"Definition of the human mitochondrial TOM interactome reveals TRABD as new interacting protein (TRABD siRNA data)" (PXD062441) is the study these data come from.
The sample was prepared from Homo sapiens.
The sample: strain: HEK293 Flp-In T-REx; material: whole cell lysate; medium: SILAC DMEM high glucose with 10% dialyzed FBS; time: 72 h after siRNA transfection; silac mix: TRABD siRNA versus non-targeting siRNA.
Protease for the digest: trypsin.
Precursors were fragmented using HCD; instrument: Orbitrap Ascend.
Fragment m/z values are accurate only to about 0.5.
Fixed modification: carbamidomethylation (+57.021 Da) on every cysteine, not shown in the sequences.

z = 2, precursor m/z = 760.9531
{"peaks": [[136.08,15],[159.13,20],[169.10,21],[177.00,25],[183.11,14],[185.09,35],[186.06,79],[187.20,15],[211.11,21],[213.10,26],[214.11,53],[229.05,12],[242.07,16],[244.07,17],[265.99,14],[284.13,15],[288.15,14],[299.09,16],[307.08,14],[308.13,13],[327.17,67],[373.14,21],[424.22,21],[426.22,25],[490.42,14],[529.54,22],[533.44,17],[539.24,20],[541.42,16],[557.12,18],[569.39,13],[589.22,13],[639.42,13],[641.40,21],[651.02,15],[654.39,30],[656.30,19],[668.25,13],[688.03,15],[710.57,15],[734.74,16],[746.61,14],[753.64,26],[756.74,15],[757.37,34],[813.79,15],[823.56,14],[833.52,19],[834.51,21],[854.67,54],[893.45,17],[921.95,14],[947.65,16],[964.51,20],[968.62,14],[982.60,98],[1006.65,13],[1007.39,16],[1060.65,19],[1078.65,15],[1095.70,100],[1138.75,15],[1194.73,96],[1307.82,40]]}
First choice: NVIVLQTVLQEVR(+10)
Match confidence: very high, 99%
Mods: a heavy SILAC label on R13
Calculated monoisotopic mass: 1519.8961 Da
Precursor error: -3.0 ppm
Backbone bonds with an ion: 9 of 12
Protein: Exosome complex exonuclease RRP44 (DIS3, Q9Y2L1)
Species: Homo sapiens
Neutral mass: 1519.892 Da
Residues whose order the peaks leave open: N1-V2, T7-V8, Q10-E11
Labelled peaks: 185.09 y1+, 284.13 y2+, 541.42 y4+, 654.39 y5+, 854.67 y7+, 982.60 y8+, 1095.70 y9+, 1194.73 y10+, 1307.82 y11+, 214.11 b2+, 327.17 b3+, 426.22 b4+, 1078.65 y9-NH3+, 186.06 a2+, 639.42 a6+, 539.24 b5+ or y9-H2O++